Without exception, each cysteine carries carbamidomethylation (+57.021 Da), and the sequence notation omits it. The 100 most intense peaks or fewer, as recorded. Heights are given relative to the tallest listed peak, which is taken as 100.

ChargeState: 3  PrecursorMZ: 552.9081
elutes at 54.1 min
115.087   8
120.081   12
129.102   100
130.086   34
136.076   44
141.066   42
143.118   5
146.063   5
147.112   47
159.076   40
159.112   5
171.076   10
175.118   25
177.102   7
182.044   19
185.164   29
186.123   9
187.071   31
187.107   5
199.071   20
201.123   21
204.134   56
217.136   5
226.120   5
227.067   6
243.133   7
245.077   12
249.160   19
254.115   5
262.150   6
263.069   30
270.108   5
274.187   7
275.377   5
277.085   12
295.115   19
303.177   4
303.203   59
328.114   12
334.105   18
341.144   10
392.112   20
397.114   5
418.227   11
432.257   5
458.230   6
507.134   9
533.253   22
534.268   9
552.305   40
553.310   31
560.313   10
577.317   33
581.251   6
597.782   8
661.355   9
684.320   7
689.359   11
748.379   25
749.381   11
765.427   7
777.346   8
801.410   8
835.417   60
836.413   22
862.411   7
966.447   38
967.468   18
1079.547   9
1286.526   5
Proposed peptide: ADM[Oxidation]EDLMSSKDDVGK
Match probability: 0.99
Modifications: oxidation on M3; Chemical formula: C65H109N17O29S2; Calculated monoisotopic mass: 1655.7019 Da; Precursor mass error: +0.4 ppm; Bond coverage: 13 of 14; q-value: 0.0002; Protein match: Myosin-10 (Myh10, Q61879); Location: 1511-1525; Protein's organism: Mus musculus; Precursor neutral mass: 1655.702 Da
Ions assigned: y1-H2O (129.102) | y1-NH3 (130.086) | y1 (147.112) | a2 (159.076) | y2-H2O (186.123) | b2 (187.071) | y2-NH3 (187.107) | y2 (204.134) | int(ED-H2O) (227.067) | int(ED) (245.077) | int(DM[Oxidation]) (263.069) | b3-CH4SO (270.108) | int(M[Oxidation]E) (277.085) | y3 (303.203) | b3 (334.105) | int(DM[Oxidation]E) (392.112) | y4 (418.227) | int(DM[Oxidation]ED) (507.134) | y5 (533.253) | y11++ (597.782) | y6 (661.355) | y7 (748.379) | y7 isotope (749.381) | y8 (835.417) | y8 isotope (836.413) | y9 (966.447) | y10 (1079.547)

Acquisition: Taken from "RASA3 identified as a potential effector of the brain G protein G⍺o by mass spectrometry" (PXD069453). Taxonomy: Mus musculus. Experimental condition: material: whole brain lysate immunoprecipitate; treatment: anti-Gαo IP, GTPγS; dose: 100 µM nucleotide; extract: gel plug in-gel tryptic digest. The proteins had been digested by trypsin. MS2 spectra: HCD, acquired on Q Exactive Plus.